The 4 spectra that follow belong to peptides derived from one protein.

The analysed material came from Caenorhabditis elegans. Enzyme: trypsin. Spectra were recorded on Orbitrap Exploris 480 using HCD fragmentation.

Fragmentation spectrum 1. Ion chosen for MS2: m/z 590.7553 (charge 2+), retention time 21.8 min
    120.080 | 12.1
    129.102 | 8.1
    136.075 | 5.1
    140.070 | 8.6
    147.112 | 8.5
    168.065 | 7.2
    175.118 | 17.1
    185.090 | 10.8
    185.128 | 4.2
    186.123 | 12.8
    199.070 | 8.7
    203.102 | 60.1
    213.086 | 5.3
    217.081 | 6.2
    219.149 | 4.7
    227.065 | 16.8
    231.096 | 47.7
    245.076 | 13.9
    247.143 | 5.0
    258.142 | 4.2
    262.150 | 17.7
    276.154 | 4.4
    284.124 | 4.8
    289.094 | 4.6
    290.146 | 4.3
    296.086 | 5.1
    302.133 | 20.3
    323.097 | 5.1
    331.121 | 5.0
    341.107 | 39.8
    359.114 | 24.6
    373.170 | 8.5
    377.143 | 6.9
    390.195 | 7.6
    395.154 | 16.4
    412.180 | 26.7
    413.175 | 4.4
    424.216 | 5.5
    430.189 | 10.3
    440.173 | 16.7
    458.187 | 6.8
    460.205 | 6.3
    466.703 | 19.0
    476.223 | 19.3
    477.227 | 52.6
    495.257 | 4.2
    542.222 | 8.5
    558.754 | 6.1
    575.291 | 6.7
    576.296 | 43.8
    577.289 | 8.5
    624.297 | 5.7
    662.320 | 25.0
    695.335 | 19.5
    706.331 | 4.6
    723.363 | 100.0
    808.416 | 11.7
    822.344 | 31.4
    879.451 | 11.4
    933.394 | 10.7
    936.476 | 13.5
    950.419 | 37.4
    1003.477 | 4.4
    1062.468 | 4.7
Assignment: TEQC[+57.0215]SVWDR (very strong)
Identified fragments:
    120.080 | 12.1 "?"
    129.102 | 8.1 "?"
    136.075 | 5.1 "?"
    140.070 | 8.6 "?"
    147.112 | 8.5 "?"
    168.065 | 7.2 "?"
    175.118 | 17.1 "y1"
    185.090 | 10.8 "?"
    185.128 | 4.2 "?"
    186.123 | 12.8 "?"
    199.070 | 8.7 "?"
    203.102 | 60.1 "a2"
    213.086 | 5.3 "b2-H2O"
    217.081 | 6.2 "?"
    219.149 | 4.7 "?"
    227.065 | 16.8 "?"
    231.096 | 47.7 "b2"
    245.076 | 13.9 "?"
    247.143 | 5.0 "?"
    258.142 | 4.2 "?"
    262.150 | 17.7 "?"
    276.154 | 4.4 "?"
    284.124 | 4.8 "?"
    289.094 | 4.6 "?"
    290.146 | 4.3 "y2"
    296.086 | 5.1 "?"
    302.133 | 20.3 "?"
    323.097 | 5.1 "?"
    331.121 | 5.0 "?"
    341.107 | 39.8 "?"
    359.114 | 24.6 "?"
    373.170 | 8.5 "?"
    377.143 | 6.9 "?"
    390.195 | 7.6 "?"
    395.154 | 16.4 "?"
    412.180 | 26.7 "?"
    413.175 | 4.4 "?"
    424.216 | 5.5 "?"
    430.189 | 10.3 "?"
    440.173 | 16.7 "?"
    458.187 | 6.8 "?"
    460.205 | 6.3 "?"
    466.703 | 19.0 "y7-H2O²⁺"
    476.223 | 19.3 "y3"
    477.227 | 52.6 "?"
    495.257 | 4.2 "?"
    542.222 | 8.5 "?"
    558.754 | 6.1 "?"
    575.291 | 6.7 "y4"
    576.296 | 43.8 "?"
    577.289 | 8.5 "?"
    624.297 | 5.7 "?"
    662.320 | 25.0 "y5"
    695.335 | 19.5 "?"
    706.331 | 4.6 "?"
    723.363 | 100.0 "?"
    808.416 | 11.7 "?"
    822.344 | 31.4 "y6"
    879.451 | 11.4 "?"
    933.394 | 10.7 "y7-NH3"
    936.476 | 13.5 "?"
    950.419 | 37.4 "y7"
    1003.477 | 4.4 "?"
    1062.468 | 4.7 "?"

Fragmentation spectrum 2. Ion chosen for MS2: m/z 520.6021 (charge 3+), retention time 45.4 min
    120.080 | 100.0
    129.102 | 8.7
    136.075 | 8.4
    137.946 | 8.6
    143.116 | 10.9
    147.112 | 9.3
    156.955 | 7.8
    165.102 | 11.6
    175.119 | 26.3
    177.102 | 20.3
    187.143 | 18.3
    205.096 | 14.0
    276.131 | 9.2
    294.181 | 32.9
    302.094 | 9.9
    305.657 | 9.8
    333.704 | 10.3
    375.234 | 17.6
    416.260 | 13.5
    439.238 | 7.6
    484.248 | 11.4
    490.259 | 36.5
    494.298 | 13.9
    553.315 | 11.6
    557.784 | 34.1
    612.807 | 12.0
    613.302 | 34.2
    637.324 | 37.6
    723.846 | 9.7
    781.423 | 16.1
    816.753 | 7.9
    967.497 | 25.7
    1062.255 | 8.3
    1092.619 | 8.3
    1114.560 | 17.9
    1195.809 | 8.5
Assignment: IGFQFGEDLHQLR (very strong)
Identified fragments:
    120.080 | 100.0 "imm. F"
    129.102 | 8.7 "?"
    136.075 | 8.4 "?"
    137.946 | 8.6 "?"
    143.116 | 10.9 "a2"
    147.112 | 9.3 "?"
    156.955 | 7.8 "?"
    165.102 | 11.6 "?"
    175.119 | 26.3 "y1"
    177.102 | 20.3 "internal-GF-CO"
    187.143 | 18.3 "?"
    205.096 | 14.0 "internal-GF"
    276.131 | 9.2 "internal-FQ"
    294.181 | 32.9 "?"
    302.094 | 9.9 "internal-GED"
    305.657 | 9.8 "?"
    333.704 | 10.3 "y5²⁺"
    375.234 | 17.6 "?"
    416.260 | 13.5 "y3"
    439.238 | 7.6 "?"
    484.248 | 11.4 "y8²⁺"
    490.259 | 36.5 "?"
    494.298 | 13.9 "?"
    553.315 | 11.6 "y4"
    557.784 | 34.1 "y9²⁺"
    612.807 | 12.0 "y10-H2O²⁺"
    613.302 | 34.2 "y10-NH3²⁺"
    637.324 | 37.6 "?"
    723.846 | 9.7 "y12²⁺"
    781.423 | 16.1 "y6"
    816.753 | 7.9 "?"
    967.497 | 25.7 "y8"
    1062.255 | 8.3 "?"
    1092.619 | 8.3 "?"
    1114.560 | 17.9 "y9"
    1195.809 | 8.5 "?"

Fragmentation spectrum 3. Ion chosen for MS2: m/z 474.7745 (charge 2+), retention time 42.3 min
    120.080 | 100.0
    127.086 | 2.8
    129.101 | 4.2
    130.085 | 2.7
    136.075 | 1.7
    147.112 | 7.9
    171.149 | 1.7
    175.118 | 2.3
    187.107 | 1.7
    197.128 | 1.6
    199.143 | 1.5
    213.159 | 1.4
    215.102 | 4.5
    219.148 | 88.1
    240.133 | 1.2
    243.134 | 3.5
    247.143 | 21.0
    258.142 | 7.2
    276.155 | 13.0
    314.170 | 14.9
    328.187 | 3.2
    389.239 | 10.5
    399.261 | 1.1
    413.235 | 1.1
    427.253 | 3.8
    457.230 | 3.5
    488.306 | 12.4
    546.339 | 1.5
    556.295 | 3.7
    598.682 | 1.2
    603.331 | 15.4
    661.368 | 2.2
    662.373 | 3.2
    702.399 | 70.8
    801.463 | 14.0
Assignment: FVVDVLEK (very strong)
Identified fragments:
    120.080 | 100.0 "imm. F"
    127.086 | 2.8 "?"
    129.101 | 4.2 "y1-H2O"
    130.085 | 2.7 "y1-NH3"
    136.075 | 1.7 "?"
    147.112 | 7.9 "y1"
    171.149 | 1.7 "internal-VV-CO"
    175.118 | 2.3 "?"
    187.107 | 1.7 "internal-VD-CO"
    197.128 | 1.6 "?"
    199.143 | 1.5 "internal-VV"
    213.159 | 1.4 "internal-VL"
    215.102 | 4.5 "internal-VD"
    219.148 | 88.1 "a2"
    240.133 | 1.2 "?"
    243.134 | 3.5 "internal-LE"
    247.143 | 21.0 "b2"
    258.142 | 7.2 "y2-H2O"
    276.155 | 13.0 "y2"
    314.170 | 14.9 "internal-VVD"
    328.187 | 3.2 "internal-DVL"
    389.239 | 10.5 "y3"
    399.261 | 1.1 "?"
    413.235 | 1.1 "internal-VVDV"
    427.253 | 3.8 "internal-VDVL"
    457.230 | 3.5 "internal-DVLE"
    488.306 | 12.4 "y4"
    546.339 | 1.5 "?"
    556.295 | 3.7 "?"
    598.682 | 1.2 "?"
    603.331 | 15.4 "y5"
    661.368 | 2.2 "?"
    662.373 | 3.2 "?"
    702.399 | 70.8 "y6"
    801.463 | 14.0 "y7"

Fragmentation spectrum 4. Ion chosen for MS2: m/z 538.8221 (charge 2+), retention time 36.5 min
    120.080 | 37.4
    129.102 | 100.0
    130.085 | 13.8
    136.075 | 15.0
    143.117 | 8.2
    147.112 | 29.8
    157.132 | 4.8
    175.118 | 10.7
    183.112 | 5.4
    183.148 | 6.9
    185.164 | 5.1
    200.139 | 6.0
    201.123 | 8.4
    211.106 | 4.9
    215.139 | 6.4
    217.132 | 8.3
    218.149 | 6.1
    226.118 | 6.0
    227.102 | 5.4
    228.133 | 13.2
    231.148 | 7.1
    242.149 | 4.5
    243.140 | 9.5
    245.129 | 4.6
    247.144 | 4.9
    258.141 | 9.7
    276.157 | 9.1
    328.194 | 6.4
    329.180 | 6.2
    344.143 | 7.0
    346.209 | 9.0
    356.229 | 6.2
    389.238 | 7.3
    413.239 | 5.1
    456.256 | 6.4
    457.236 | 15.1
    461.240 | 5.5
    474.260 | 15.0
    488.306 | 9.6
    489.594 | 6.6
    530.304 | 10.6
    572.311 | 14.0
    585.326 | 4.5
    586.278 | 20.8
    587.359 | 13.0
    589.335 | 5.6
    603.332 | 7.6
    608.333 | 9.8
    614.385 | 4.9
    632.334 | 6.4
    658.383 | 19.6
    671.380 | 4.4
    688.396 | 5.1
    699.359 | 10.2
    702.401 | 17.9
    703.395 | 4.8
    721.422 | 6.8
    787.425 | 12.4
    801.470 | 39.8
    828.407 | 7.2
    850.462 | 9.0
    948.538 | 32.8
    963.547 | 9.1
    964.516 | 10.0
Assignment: KFVVDVLEK (very strong)
Identified fragments:
    120.080 | 37.4 "imm. F"
    129.102 | 100.0 "y1-H2O"
    130.085 | 13.8 "y1-NH3"
    136.075 | 15.0 "?"
    143.117 | 8.2 "?"
    147.112 | 29.8 "y1"
    157.132 | 4.8 "?"
    175.118 | 10.7 "?"
    183.112 | 5.4 "?"
    183.148 | 6.9 "?"
    185.164 | 5.1 "?"
    200.139 | 6.0 "?"
    201.123 | 8.4 "?"
    211.106 | 4.9 "?"
    215.139 | 6.4 "?"
    217.132 | 8.3 "?"
    218.149 | 6.1 "?"
    226.118 | 6.0 "?"
    227.102 | 5.4 "?"
    228.133 | 13.2 "?"
    231.148 | 7.1 "?"
    242.149 | 4.5 "?"
    243.140 | 9.5 "?"
    245.129 | 4.6 "?"
    247.144 | 4.9 "?"
    258.141 | 9.7 "y2-H2O"
    276.157 | 9.1 "y2"
    328.194 | 6.4 "?"
    329.180 | 6.2 "?"
    344.143 | 7.0 "?"
    346.209 | 9.0 "internal-FVV"
    356.229 | 6.2 "?"
    389.238 | 7.3 "y3"
    413.239 | 5.1 "internal-VVDV"
    456.256 | 6.4 "?"
    457.236 | 15.1 "?"
    461.240 | 5.5 "internal-FVVD"
    474.260 | 15.0 "?"
    488.306 | 9.6 "y4"
    489.594 | 6.6 "?"
    530.304 | 10.6 "parent-NH3²⁺"
    572.311 | 14.0 "b5-NH3"
    585.326 | 4.5 "y5-H2O"
    586.278 | 20.8 "?"
    587.359 | 13.0 "?"
    589.335 | 5.6 "b5"
    603.332 | 7.6 "y5"
    608.333 | 9.8 "?"
    614.385 | 4.9 "?"
    632.334 | 6.4 "?"
    658.383 | 19.6 "?"
    671.380 | 4.4 "b6-NH3"
    688.396 | 5.1 "b6"
    699.359 | 10.2 "?"
    702.401 | 17.9 "y6"
    703.395 | 4.8 "?"
    721.422 | 6.8 "?"
    787.425 | 12.4 "?"
    801.470 | 39.8 "y7"
    828.407 | 7.2 "?"
    850.462 | 9.0 "?"
    948.538 | 32.8 "y8"
    963.547 | 9.1 "?"
    964.516 | 10.0 "?"

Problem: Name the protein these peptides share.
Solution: 3'-5' exonuclease domain-containing protein (CELE_Y57A10A.13, Q9NA69).

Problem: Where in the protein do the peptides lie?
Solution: KFVVDVLEK (373-381), FVVDVLEK (374-381), IGFQFGEDLHQLR (517-529), TEQCSVWDR (644-652).

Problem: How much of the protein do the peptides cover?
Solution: Together they cover 31 out of 710 residues (4%).